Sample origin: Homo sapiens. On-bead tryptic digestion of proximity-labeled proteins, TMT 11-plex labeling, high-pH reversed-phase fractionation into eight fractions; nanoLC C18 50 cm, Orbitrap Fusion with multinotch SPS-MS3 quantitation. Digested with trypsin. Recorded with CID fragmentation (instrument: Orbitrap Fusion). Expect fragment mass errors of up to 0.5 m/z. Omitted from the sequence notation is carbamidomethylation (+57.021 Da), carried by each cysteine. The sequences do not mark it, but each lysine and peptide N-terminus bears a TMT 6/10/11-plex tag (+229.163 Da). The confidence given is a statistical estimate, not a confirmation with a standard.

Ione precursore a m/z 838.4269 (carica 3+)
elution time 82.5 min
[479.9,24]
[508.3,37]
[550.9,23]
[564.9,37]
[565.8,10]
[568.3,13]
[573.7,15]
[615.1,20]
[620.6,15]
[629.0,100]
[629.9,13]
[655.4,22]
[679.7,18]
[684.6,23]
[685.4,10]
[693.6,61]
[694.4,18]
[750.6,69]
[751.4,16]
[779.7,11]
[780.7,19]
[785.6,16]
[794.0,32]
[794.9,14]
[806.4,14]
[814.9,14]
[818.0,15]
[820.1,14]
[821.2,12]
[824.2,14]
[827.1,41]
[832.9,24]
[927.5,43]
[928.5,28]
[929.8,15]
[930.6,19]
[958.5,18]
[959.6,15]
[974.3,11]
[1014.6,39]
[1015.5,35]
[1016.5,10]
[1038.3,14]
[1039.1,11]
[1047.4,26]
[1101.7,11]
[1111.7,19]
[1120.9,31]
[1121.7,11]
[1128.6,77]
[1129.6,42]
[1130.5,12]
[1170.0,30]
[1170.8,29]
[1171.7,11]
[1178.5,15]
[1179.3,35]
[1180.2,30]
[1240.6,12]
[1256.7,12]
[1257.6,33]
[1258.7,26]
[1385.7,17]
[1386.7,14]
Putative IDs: {"RTQSQQGLQENSSGQSFFVR": "99%"}
Error: -1.3 ppm; Matched intensity: 52%; Cleavages seen: 9 of 19; Protein match: B-cell receptor CD22 (CD22, P20273); Precursor neutral mass: 2512.259 Da; Order not shown by the fragments: R1-Q6, G7-Q9, S13-Q15, V19-R20
Marked peaks:
568.3,y4
655.4,y5
927.5,y8
1014.6,y9
1128.6,y10
1257.6,y11
958.5,b6
479.9,b6^2
1256.7,b9
629.0,b9^2
750.6,b11^2
794.0,b12^2
1047.4,b17^2
1120.9,b18^2
1240.6,y11-NH3
564.9,y10^2 or b8^2
684.6,b10-H2O^2 or y12-H2O^2
693.6,y12^2 or b10^2
1111.7,b18-H2O^2 or b8-NH3
1385.7,y12 or b10
928.5,y8 iso1
1129.6,y10 iso1
1258.7,y11 iso1